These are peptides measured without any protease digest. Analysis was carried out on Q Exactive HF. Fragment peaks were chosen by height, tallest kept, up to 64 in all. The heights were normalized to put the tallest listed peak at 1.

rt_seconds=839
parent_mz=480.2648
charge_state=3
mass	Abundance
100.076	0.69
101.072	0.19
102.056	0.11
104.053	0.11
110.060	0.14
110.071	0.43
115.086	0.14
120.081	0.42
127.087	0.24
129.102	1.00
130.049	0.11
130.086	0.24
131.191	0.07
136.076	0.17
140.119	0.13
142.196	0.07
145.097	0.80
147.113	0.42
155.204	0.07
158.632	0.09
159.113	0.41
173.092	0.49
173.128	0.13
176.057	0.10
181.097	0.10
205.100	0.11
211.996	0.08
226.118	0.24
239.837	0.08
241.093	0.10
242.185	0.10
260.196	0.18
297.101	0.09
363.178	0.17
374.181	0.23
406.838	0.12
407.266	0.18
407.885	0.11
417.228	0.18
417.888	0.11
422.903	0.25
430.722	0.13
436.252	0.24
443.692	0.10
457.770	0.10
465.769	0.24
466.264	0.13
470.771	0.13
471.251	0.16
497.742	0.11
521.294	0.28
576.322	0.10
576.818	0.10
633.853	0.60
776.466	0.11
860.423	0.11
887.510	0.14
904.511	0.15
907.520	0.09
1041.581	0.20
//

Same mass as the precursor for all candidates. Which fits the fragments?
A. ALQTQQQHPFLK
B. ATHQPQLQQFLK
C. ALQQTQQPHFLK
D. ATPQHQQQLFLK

Answer: D

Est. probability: 0.99
Peak assignments:
  101.072 Q immonium
  110.071 H immonium
  120.081 F immonium
  129.102 y(1)-H2O
  130.086 y(1)-NH3
  145.097 a(2)
  147.113 y(1)
  173.092 b(2)
  242.185 y(2)-H2O
  260.196 y(2)
  363.178 int(PQH)
  407.266 y(3)
  422.903 y(10)³⁺
  521.294 y(8)²⁺
  576.818 y(9)-NH3²⁺
  633.853 y(10)²⁺
  776.466 y(6)
  904.511 y(7)
  1041.581 y(8)